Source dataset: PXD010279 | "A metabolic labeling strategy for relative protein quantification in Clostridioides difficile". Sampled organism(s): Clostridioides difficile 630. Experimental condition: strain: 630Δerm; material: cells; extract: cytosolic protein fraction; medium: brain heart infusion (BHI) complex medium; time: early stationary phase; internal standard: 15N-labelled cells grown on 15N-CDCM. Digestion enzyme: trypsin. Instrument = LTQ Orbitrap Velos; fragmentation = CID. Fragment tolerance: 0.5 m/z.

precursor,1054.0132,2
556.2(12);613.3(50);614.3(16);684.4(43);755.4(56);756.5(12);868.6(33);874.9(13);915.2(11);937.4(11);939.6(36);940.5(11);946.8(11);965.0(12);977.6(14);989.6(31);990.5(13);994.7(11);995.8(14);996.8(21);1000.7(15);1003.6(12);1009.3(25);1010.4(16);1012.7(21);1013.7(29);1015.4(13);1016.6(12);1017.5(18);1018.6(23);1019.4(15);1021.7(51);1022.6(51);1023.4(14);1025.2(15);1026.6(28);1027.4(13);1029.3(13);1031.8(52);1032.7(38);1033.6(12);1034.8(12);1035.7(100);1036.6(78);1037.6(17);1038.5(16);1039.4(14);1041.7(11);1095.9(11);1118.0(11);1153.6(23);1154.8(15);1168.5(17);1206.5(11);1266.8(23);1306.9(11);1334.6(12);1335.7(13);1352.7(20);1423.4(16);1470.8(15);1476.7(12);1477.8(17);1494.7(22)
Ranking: {"DGYGNNGM[+31.9898]LVDALAAGPLAAGK": 0.40}
Observed mass: 2106.012 Da
Peaks accounted for:
mz,ion
755.4,y9
613.3,y7
684.4,y8
939.6,y11
868.6,y10
1266.8,y14
1153.6,y13
1494.7,b15
996.8,y21²⁺
1352.7,b13
1168.5,b11
614.3,y7 M+1
1154.8,y13 M+1
756.5,y9 M+1
1334.6,b13-H2O
1476.7,b15-H2O
940.5,y11 M+1
937.4,b9-NH3